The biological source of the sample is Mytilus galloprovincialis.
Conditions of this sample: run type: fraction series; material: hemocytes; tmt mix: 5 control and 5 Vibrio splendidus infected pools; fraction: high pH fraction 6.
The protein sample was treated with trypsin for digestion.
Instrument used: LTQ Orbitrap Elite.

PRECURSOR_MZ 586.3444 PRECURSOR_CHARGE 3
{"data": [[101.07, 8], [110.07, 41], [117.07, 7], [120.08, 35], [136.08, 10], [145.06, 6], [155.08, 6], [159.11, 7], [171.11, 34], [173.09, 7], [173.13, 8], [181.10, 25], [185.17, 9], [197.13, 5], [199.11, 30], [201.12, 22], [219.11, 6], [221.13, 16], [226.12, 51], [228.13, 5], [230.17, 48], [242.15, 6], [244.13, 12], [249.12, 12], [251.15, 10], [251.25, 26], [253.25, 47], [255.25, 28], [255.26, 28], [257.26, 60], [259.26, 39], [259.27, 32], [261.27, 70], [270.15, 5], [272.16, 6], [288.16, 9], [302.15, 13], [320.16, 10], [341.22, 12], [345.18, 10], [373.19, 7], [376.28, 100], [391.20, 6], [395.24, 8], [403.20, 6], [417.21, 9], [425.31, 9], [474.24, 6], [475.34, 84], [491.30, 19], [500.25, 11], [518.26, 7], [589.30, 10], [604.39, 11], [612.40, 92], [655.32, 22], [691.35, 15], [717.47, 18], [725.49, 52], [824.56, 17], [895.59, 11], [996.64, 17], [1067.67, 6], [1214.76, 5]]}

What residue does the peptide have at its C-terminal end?
Lysine [K].

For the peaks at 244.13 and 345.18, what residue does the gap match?
The spacing of 101.05 matches threonine (T), whose residue mass is 101.05.

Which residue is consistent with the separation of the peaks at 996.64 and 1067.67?
Here the gap is 71.03, a match for alanine (A) with its residue mass of 71.04.

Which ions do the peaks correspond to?
y1 +K[TMT6plex] (376.28) | y2 +V (475.34) | y3 +H (612.40) | y4 +L (725.49) | y5 +V (824.56) | y6 +A (895.59) | y7 +T (996.64) | y8 +A (1067.67) | b2 +GS (145.06) | b3 +V (244.13) | b4 +T (345.18) | b3-H2O (226.12) | a2 (117.07) | SVT-H2O internal (270.15) | TAV internal (272.16) | SVT internal (288.16) | TFA-H2O internal (302.15) | TFA internal (320.16) | FATA internal (391.20) | PTFA internal (417.21) | PTFAT internal (518.26) | PTFATA internal (589.30) | H immonium (110.07) | F immonium (120.08) | intact tag (230.17)

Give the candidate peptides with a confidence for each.
GSVTPTFATAVLHVK[TMT6plex]
Posterior probability: 99%
Alternative assignments: none

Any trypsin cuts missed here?
No missed sites.

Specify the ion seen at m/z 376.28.
mz=376.28; ion=y1; description=the last residue (K), charge 1+

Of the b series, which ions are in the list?
b2, b3 and b4.